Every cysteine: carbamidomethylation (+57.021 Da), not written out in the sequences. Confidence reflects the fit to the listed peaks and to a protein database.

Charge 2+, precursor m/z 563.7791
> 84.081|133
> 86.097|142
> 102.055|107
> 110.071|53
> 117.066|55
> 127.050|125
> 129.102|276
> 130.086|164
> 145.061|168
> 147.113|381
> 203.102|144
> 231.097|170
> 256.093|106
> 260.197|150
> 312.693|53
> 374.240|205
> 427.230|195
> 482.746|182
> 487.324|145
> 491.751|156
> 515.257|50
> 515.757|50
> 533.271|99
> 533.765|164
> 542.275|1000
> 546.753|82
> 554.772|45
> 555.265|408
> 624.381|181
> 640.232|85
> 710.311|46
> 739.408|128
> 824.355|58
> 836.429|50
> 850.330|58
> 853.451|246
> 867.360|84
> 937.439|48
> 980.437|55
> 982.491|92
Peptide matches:
- (+43.01)-TENDHINLK	99%
PTMs: carbamylation on the N-terminus | Protein match: Small ubiquitin-related modifier 3 (SUMO3, P55854) | Organism: Homo sapiens | Precursor neutral mass: 1125.544 Da | Order not fixed by the main ion series: none
Marked peaks: precursor-NH3^2+ (555.265), y1 (147.113), y1-H2O (129.102), y7 (853.451), y3 (374.240), y7^2+ (427.230), y8-H2O^2+ (482.746), y5 (624.381), b1 (145.061), y1-NH3 (130.086), y8^2+ (491.751), y2 (260.197), y4 (487.324), L/I immonium (86.097), K-NH3 immonium (84.081), y6 (739.408), E immonium (102.055), b2-H2O (256.093), y8 (982.491), b5 (640.232), b7 (867.360), b7-NH3 (850.330), a1 (117.066), b8 (980.437), y5^2+ (312.693), H immonium (110.071), y7-NH3 (836.429), precursor-H2O^2+ (554.772)

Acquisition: Species sampled: Homo sapiens. Recorded for this sample: strain: U2OS; treatment: untreated; time: 0 h; extract: His10-SUMO-2 conjugate purification (denaturing). Cleaved with trypsin. Fragmentation technique: HCD.